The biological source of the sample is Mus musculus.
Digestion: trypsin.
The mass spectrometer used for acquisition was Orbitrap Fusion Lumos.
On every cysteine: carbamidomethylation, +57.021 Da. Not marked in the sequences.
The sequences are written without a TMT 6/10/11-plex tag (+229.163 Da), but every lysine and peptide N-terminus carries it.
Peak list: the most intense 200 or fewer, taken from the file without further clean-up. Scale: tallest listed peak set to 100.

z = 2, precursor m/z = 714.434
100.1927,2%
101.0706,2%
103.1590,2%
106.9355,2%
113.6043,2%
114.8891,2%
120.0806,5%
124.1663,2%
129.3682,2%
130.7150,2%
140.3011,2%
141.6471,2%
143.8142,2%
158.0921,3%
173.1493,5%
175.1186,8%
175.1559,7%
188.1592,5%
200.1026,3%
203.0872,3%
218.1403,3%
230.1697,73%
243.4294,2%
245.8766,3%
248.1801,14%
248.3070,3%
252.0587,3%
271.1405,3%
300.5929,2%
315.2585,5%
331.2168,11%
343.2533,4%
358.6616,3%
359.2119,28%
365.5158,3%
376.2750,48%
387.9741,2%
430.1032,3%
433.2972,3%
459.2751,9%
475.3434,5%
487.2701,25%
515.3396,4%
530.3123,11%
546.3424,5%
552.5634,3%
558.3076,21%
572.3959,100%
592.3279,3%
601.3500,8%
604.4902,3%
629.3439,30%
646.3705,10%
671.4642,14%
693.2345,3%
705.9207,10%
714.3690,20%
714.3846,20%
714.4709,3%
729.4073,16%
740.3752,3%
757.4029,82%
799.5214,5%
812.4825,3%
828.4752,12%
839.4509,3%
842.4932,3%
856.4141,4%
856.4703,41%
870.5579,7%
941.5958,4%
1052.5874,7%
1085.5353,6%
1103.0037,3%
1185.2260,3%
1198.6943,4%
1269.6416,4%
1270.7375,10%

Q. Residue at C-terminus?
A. K, lysine.

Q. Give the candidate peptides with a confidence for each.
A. EQAAQVPVK, probability 0.99

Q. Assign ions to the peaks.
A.
* 101.07 = imm. Q
* 200.10 = internal QA
* 230.17 = intact tag
* 271.14 = internal QAA
* 331.22 = a1+
* 359.21 = b1+
* 376.28 = y1+
* 459.28 = a2+
* 475.34 = y2+
* 487.27 = b2+
* 530.31 = a3+
* 558.31 = b3+
* 572.40 = y3+
* 601.35 = a4+
* 629.34 = b4+
* 671.46 = y4+
* 705.92 = p-NH3++
* 729.41 = a5+
* 740.38 = b5-NH3+
* 757.40 = b5+
* 799.52 = y5+
* 828.48 = a6+
* 839.45 = b6-NH3+
* 856.47 = b6+
* 870.56 = y6+
* 941.60 = y7+
* 1052.59 = b8+

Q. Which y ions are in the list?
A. y1, y2, y3, y4, y5, y6 and y7.

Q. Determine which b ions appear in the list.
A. b1, b2, b3, b4, b5, b6 and b8.